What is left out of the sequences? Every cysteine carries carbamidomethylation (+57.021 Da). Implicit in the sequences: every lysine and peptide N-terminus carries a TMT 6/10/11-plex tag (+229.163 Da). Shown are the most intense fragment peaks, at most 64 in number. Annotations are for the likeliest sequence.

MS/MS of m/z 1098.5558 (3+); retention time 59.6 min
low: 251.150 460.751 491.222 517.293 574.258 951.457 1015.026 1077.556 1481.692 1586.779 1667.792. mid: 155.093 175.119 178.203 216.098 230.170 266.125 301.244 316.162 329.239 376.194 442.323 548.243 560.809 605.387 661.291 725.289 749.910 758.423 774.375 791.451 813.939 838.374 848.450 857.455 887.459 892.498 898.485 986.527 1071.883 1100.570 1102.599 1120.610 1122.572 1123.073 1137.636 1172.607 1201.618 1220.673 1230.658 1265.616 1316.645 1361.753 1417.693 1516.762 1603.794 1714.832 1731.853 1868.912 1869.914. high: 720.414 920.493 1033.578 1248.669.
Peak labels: 175.119 (y1 +R) | 376.194 (y3 +NS) | 491.222 (y4 +D) | 725.289 (y6 +SM(ox)) | 838.374 (y7 +L) | 951.457 (y8 +I) | 1265.616 (y11 +TNV) | 1481.692 (y13 +TD) | 1667.792 (y15 +SV) | 329.239 (b1 +V) | 442.323 (b2 +L) | 605.387 (b3 +Y) | 720.414 (b4 +D) | 791.451 (b5 +A) | 920.493 (b6 +E) | 1033.578 (b7 +I) | 1120.610 (b8 +S) | 1248.669 (b9 +Q) | 1361.753 (b10 +I) | 749.910 (b11^2 +H) | 813.939 (b12^2 +Q) | 857.455 (b13^2 +S) | 1015.026 (b16^2 +VTD) | 1122.572 (b18^2 +TN) | 1516.762 (b25^2) | 574.258 (y5-CH4SO) | 661.291 (y6-CH4SO) | 774.375 (y7-CH4SO) | 887.459 (y8-CH4SO) | 986.527 (y9-CH4SO) | 1100.570 (y10-CH4SO) | 1201.618 (y11-CH4SO) | 1316.645 (y12-CH4SO) | 1417.693 (y13-CH4SO) | 1603.794 (y15-CH4SO) | 1731.853 (y16-CH4SO) | 1868.912 (y17-CH4SO) | 1102.599 (b8-H2O) | 1230.658 (b9-H2O) | 848.450 (b13-H2O^2) | 301.244 (a1) | 892.498 (a6) | 1220.673 (a9) | 216.098 (internal SQ) | 251.150 (internal IH) | 266.125 (internal HQ) | 230.170 (whole tag) | 1123.073 (b18^2 isotope) | 1869.914 (y17-CH4SO isotope)
Leading candidate: VLYDAEISQIHQSVTDTNVILSM(ox)DNSR [0.99]
Molecular formula: C137[13C]4H230N37[15N]O50S
Monoisotopic mass: 3292.6448 Da
Error: +0.2 ppm
Intensity explained: 89%
Bond coverage: 23 of 26
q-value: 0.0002
Protein: Keratin, type II cytoskeletal 2 epidermal (KRT2, P35908)
Measured neutral mass: 3292.646 Da
Order not shown by the fragments: T15-D16, T17-N18, S22-M23

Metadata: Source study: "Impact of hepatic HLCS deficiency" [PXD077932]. The sample was taken from Mus musculus. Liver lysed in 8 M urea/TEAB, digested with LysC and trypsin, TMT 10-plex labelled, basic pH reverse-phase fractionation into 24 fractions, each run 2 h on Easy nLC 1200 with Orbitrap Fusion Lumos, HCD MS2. Sample conditions: run type: fraction series; material: liver; genotype: Hlcs floxed; time: 24 h fasted; tmt mix: eGFP-injected control and iCre-injected Hlcs liver knockout; fraction: 2. Protein digestion was performed with trypsin. Spectra were acquired by HCD fragmentation; the instrument was Orbitrap Fusion Lumos.